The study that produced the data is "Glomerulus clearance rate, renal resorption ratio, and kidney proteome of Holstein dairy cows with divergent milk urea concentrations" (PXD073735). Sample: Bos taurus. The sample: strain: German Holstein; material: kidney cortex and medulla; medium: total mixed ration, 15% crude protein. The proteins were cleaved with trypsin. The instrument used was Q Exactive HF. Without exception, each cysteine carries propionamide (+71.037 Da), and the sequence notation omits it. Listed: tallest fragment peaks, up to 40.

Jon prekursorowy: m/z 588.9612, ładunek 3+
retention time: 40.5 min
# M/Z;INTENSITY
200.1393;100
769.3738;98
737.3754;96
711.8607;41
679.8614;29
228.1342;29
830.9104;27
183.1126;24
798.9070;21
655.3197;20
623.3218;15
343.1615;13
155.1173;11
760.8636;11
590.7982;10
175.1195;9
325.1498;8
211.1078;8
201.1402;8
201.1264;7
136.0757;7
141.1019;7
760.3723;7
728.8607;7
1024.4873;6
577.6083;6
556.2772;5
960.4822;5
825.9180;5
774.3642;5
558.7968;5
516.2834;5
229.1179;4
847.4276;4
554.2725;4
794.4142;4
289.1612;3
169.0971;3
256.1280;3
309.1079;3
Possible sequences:
- NLDIERPTYM[Oxidation]NLNR 0.99
PTMs: oxidation on M10
Elemental formula: C74H121N23O25S
Theoretical neutral mass: 1763.8625 Da
Backbone bonds with an ion: 9 of 13
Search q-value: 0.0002
Source protein: Tubulin alpha chain (LOC100141266, A0AAF6ZD99)
Peak assignments:
* 175.1195 = y1
* 289.1612 = y2
* 516.2834 = y4
* 1024.4873 = y8
* 590.7982 = y9(2+)
* 655.3197 = y10(2+)
* 711.8607 = y11(2+)
* 769.3738 = y12(2+)
* 825.9180 = y13(2+)
* 228.1342 = b2
* 343.1615 = b3
* 558.7968 = y9-CH4SO(2+)
* 623.3218 = y10-CH4SO(2+)
* 679.8614 = y11-CH4SO(2+)
* 737.3754 = y12-CH4SO(2+)
* 760.3723 = y12-H2O(2+)
* 760.8636 = y12-NH3(2+)
* 211.1078 = b2-NH3
* 325.1498 = b3-H2O
* 200.1393 = a2
* 229.1179 = internal-LD
* 136.0757 = Y immonium
* 201.1402 = a2 iso1